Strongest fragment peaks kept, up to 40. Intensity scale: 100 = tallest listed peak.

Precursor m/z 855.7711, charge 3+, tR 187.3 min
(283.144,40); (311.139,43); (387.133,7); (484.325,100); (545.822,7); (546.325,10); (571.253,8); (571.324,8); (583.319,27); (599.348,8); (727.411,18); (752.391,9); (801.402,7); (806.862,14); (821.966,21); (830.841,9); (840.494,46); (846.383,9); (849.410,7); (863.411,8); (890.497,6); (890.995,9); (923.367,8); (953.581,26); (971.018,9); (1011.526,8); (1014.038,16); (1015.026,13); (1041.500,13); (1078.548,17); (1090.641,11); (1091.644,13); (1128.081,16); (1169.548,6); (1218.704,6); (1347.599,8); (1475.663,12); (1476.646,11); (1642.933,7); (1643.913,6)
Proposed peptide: YFVESC[+57.0215]HPDVIQHLLQDPVIR 0.99
Chemical formula: C116H177N31O33S
Monoisotopic mass: 2564.2846 Da
Error: +2.7 ppm
Explained intensity: 78%
From protein: General transcription and DNA repair factor IIH helicase/translocase subunit XPB (ERCC3, P19447)
Position in protein: 175-195
Precursor neutral mass: 2564.291 Da
Order not fixed by the main ion series: Y1-F2, S5-C6, P8-I11, P18-R21
Peak labels: y4 = 484.325; y5 = 599.348; y6 = 727.411; y7 = 840.494; y8 = 953.581; y9 = 1090.641; y9(2+) = 545.822; y10 = 1218.704; y14 = 1642.933; y14(2+) = 821.966; y15(2+) = 890.497; y17(2+) = 1014.038; y18(2+) = 1078.548; y19(2+) = 1128.081; y19(3+) = 752.391; b2 = 311.139; b7 = 923.367; b11 = 1347.599; b12 = 1475.663; b13(2+) = 806.862; b14(2+) = 863.411; b17(2+) = 1041.500; a2 = 283.144; y9(2+)+i = 546.325; y15(2+)+i = 890.995; y9+i = 1091.644

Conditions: Source species: Homo sapiens. Experimental condition: material: peripheral blood mononuclear cell nuclear extract; treatment: none (nuclear proteome); extract: nuclear extract, FASP digest; method: label-free, SAX fractionation; fraction: SAX pH 4. The protease used was trypsin. Note that fragmentation was by HCD.